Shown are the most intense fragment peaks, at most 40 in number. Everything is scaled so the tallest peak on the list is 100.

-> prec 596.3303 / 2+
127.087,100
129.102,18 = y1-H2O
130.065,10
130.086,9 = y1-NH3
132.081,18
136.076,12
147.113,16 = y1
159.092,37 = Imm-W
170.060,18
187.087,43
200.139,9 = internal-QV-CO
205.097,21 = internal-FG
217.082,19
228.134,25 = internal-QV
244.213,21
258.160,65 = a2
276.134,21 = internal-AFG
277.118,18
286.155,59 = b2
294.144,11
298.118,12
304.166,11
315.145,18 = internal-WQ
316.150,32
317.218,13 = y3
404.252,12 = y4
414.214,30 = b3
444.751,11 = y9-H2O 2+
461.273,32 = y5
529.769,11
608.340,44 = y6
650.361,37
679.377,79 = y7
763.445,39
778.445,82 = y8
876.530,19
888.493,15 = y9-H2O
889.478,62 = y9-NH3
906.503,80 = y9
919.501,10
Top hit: VWQVAFGSGLK (confidence 99%)
PTMs: none
Chemical formula: C57H86N14O14
Cleavages seen: 8 of 10
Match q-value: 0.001
Source protein: 3-ketoacyl-CoA synthase (EHI_158240, C4M2E3)
Precursor neutral mass: 1190.646 Da

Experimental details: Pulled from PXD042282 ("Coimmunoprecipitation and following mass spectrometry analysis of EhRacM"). The sample was prepared from Entamoeba histolytica HM-1:IMSS. Experimental condition: strain: HM-1:IMSS; material: trophozoites; genotype: HA-EhRacM overexpression; treatment: DSP crosslinking; medium: BIS medium; extract: anti-HA co-immunoprecipitation eluate. Digest: trypsin. Acquired on Orbitrap Fusion Lumos.